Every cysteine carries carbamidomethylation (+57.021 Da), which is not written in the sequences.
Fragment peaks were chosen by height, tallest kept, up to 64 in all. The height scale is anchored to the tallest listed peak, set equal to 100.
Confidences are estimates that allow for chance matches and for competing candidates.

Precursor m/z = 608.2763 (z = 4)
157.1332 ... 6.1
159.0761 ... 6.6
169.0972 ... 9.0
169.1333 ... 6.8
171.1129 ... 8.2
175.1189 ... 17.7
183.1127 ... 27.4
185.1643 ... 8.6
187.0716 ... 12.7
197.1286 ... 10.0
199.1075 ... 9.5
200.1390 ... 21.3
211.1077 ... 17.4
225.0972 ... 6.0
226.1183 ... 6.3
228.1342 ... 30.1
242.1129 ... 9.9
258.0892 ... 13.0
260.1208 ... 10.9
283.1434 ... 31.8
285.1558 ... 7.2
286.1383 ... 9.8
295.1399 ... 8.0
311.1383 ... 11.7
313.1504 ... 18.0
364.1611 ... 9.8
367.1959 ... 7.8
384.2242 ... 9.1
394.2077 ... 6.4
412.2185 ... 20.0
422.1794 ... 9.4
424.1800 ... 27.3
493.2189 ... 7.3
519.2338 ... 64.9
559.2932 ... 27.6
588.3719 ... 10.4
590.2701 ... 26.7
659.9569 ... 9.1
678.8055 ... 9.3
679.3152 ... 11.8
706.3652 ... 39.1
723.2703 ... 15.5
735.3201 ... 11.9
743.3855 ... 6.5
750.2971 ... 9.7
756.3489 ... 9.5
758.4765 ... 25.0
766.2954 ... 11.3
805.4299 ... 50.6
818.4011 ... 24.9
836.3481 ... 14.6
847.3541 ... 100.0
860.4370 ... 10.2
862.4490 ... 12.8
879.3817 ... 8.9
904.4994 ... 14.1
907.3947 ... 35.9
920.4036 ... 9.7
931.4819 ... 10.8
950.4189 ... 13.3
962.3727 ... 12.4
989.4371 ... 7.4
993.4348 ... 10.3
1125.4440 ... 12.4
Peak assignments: 175.1189 is y1; 422.1794 is y3; 519.2338 is y4; 260.1208 is y4^2; 590.2701 is y5; 750.2971 is y6; 847.3541 is y7; 424.1800 is y7^2; 962.3727 is y8; 1125.4440 is y9; 920.4036 is y16^2; 228.1342 is b2; 993.4348 is b9; 211.1077 is b2-NH3; 200.1390 is a2; 364.1611 is int PEH
Putative peptide: INPEHSEGEIAKYDPCAPCSR
Confidence: confident, 99%
PTMs: only the fixed ones
Calculated monoisotopic mass: 2429.0740 Da
Intensity explained: 37%
Backbone bonds with an ion: 11 of 20
Order not fixed by the main ion series: I1-N2, P3-H5, S6-E9, I10-K12, C19-S20
Probable second peptide in the scan: SGPAVVFGAGGAAR [z=2] - 242.1129 is b3; 313.1504 is b4; 412.2185 is b5; 559.2932 is y7; 706.3652 is y8; 805.4299 is y9; 904.4994 is y10

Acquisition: The study's record names Alteromonas macleodii and Ruegeria pomeroyi DSS-3. Sample details: strain: DSS-3; material: cells; medium: acetate. Cleavage enzyme: trypsin. Recorded on Orbitrap Fusion.